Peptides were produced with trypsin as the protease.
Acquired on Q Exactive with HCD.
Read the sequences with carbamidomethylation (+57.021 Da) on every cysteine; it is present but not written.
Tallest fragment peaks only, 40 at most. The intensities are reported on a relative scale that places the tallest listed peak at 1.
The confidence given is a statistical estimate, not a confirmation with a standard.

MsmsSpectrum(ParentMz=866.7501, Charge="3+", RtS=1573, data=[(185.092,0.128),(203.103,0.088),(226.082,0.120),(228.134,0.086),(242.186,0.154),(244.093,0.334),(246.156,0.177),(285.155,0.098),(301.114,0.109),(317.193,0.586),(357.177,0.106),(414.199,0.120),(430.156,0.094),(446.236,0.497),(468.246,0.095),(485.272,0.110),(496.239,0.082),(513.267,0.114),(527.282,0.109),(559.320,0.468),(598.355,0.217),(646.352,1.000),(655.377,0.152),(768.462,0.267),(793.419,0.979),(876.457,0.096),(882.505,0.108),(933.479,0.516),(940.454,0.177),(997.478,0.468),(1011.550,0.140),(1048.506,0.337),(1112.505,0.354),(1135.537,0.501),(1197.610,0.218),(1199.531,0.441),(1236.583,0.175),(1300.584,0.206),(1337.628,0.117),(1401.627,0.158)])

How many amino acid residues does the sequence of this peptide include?
A total of 24 residues.

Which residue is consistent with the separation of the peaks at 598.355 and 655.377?
The separation is 57.022, consistent with glycine (G) at residue mass 57.021.

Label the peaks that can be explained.
246.16 [y2 +AR], 317.19 [y3 +A], 446.24 [y4 +E], 559.32 [y5 +L], 646.35 [y6 +S], 793.42 [y7 +F], 940.45 [y8 +M[+15.9949]], 997.48 [y9 +G], 1112.51 [y10 +D], 1199.53 [y11 +S], 1300.58 [y12 +T], 1401.63 [y13 +T], 242.19 [b2 +LK], 485.27 [b4 +EN], 598.36 [b5 +L], 655.38 [b6 +G], 768.46 [b7 +I], 882.51 [b8 +N], 1011.55 [b9 +E], 1197.61 [b11 +GE], 876.46 [y8-CH4SO], 933.48 [y9-CH4SO], 1048.51 [y10-CH4SO], 1135.54 [y11-CH4SO], 1236.58 [y12-CH4SO], 1337.63 [y13-CH4SO], 468.25 [b4-NH3], 185.09 [int(TT-H2O)], 203.10 [int(TT)], 226.08 [int(EN-H2O)], 228.13 [int(NL)], 244.09 [int(EN)], 285.16 [int(NLG)], 301.11 [int(NEG)], 357.18 [int(ENL)], 414.20 [int(ENLG)], 430.16 [int(NEGE)]

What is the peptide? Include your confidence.
LKENLGINEGETTSDGM[+15.9949]FSLEAAR
Chance of being right: 99%

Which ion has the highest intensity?
The peak at m/z 646.352 is assigned to y6, which represents the last 6 residues (SLEAAR), charge 1+.

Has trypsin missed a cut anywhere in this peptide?
n = 1; after K2.

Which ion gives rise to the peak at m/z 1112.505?
The peak at m/z 1112.505 is y10: the last 10 residues (DGMFSLEAAR), charge 1+.

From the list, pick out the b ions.
b2, b4, b5, b6, b7, b8, b9 and b11.